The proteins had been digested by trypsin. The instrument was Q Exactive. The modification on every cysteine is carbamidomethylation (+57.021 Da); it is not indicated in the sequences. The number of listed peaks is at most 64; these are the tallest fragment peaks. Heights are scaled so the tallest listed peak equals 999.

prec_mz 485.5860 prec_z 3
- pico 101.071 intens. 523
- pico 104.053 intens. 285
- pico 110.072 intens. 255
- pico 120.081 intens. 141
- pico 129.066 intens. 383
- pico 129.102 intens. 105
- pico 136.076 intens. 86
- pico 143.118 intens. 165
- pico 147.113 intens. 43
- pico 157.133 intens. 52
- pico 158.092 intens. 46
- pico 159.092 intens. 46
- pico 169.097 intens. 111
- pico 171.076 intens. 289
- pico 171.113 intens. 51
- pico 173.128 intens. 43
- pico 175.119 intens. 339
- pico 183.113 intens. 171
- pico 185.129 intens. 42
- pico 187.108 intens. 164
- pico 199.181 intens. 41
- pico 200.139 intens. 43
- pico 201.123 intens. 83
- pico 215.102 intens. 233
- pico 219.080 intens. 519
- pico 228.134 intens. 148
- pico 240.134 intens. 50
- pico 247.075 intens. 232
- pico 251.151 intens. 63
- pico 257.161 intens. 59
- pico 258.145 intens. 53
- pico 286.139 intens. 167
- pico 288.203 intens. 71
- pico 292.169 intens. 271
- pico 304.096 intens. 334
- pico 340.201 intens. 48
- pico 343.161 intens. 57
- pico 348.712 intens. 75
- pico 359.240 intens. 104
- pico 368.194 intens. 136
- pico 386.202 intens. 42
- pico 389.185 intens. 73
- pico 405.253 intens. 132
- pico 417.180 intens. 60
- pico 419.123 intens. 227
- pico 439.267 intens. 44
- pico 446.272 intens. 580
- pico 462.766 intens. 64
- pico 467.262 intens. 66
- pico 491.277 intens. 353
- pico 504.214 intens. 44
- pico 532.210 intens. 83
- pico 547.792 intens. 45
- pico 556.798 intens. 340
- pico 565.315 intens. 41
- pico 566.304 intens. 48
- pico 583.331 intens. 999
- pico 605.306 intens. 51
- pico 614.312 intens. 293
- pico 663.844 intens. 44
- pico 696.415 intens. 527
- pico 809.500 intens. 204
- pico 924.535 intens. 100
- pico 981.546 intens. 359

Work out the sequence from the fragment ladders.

Precursor: m/z 485.5860; charge: 3+; neutral mass: 1453.736 Da.

y series, read from the C-terminus, starting from water plus a proton (19.018):
y1 175.119: +156.101 = R
y2 288.203: +113.084 = L/I
y3 359.240: +71.037 = A
y4 446.272: +87.032 = S
y5 583.331: +137.059 = H
y6 696.415: +113.084 = L/I
y7 809.500: +113.085 = L/I
y8 924.535: +115.035 = D
y9 981.546: +57.011 = G
Gap from the last y ion to MH+: 473.20 = an unread stretch

Stepping through the b ions from the N-terminus, beginning from a proton (1.007):
b 129.066: +128.059 = perhaps Q, or A + G (order unknown)
b 228.134: +99.068 = V
b 343.161: +115.027 = D

Given the precursor mass, the b ion at 343.161 and the y ion at 981.546 break bonds that are 131.04 apart: M

Result: <gap 128.059>VDMGDLLHSALR, incomplete where a mass is shown. L = Leu or Ile.

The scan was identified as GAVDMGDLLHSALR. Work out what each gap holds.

128.059 = GA (calculated 128.059)
Whole peptide: calculated 1453.735 Da, measured 1453.736.

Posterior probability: 99%
What each peak is: y5 583.33 | y4 446.27 | y6 696.42 | a2 101.07 | int DM-CO 219.08 | b2 129.07 | y9 981.55 | y9^2+ 491.28 | y10^2+ 556.80 | y1 175.12 | int DMG 304.10 | y11^2+ 614.31 | imm M 104.05 | y5^2+ 292.17 | imm H 110.07 | int VD 215.10 | int DM 247.08 | int DMGD 419.12 | y7 809.50 | int AVD 286.14 | int AV-CO 143.12 | int VD-CO 187.11 | b3 228.13 | y7^2+ 405.25 | y3 359.24 | y8 924.54 | y6^2+ 348.71 | y2 288.20 | y8^2+ 462.77 | int LH 251.15 | int AVDM 417.18 | b4 343.16 | int AL-CO 157.13 | y11-H2O^2+ 605.31 | int AV 171.11 | y5-NH3 566.30 | y6-NH3^2+ 340.20 | y1-NH3 158.09 | y10-H2O^2+ 547.79 | y12^2+ 663.84 | a3 200.14 | int AL 185.13 | y5-H2O 565.32